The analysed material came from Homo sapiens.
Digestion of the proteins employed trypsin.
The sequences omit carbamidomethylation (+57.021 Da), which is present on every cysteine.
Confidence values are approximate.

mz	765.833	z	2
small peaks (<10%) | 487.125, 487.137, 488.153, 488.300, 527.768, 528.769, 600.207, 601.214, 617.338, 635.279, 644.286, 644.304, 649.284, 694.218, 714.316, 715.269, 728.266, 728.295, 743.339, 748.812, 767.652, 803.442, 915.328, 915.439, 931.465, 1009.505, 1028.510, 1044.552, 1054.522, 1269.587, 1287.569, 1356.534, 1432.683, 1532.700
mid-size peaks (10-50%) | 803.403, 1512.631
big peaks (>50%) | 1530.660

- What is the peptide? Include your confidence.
  NEY(+79.97)LQADEANKR - 99%

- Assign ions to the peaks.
  488.30	y4
617.34	y5
803.40	y7
931.47	y8
1044.55	y9
1287.57	y10
644.29	y10^2+
487.13	b3
600.21	b4
728.27	b5
1356.53	b11
1269.59	y10-H2O
635.28	y10-H2O^2+
1530.66	precursor

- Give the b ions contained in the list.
  b3, b4, b5 and b11.

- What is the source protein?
  E3 ubiquitin-protein ligase RNF14 (RNF14, Q9UBS8), residues 362 to 373.

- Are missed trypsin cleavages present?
  1 missed, following K11.

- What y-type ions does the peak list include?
  y4, y5, y7, y8, y9 and y10.